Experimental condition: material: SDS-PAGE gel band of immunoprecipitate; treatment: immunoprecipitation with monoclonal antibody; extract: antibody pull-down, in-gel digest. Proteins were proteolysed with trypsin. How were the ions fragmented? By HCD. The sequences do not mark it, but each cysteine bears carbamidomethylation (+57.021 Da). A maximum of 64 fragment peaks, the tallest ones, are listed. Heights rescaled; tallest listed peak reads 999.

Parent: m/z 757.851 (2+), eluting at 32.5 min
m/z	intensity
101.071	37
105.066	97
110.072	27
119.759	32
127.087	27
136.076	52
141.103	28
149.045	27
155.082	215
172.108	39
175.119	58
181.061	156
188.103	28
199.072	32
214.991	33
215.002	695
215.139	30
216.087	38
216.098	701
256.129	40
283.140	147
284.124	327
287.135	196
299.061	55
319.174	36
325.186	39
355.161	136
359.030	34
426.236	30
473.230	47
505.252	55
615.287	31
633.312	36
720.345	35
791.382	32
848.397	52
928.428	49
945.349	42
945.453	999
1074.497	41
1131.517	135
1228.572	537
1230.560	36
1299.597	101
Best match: SQAPGQ(deam)PGASQWGSR, 99%
Mods: deamidation on Q6
Explained intensity: 70%
Cleavages seen: 12 of 14
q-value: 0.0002
Source protein: DAZ-associated protein 1 (DAZAP1, Q96EP5)
Location: 195-209
Measured neutral mass: 1513.687 Da
Interpreted peaks: 175.119 y1+; 319.174 y3+; 505.252 y4+; 633.312 y5+; 720.345 y6+; 791.382 y7+; 848.397 y8+; 945.453 y9+; 473.230 y9++; 1074.497 y10+; 1131.517 y11+; 1228.572 y12+; 1299.597 y13+; 216.098 b2+; 287.135 b3+; 928.428 y9-NH3+; 199.072 b2-NH3+; 188.103 a2+; 127.087 internal-PG-CO; 155.082 internal-PG; 284.124 internal-PGQ(deam); 355.161 internal-APGQ(deam); 101.071 Q immonium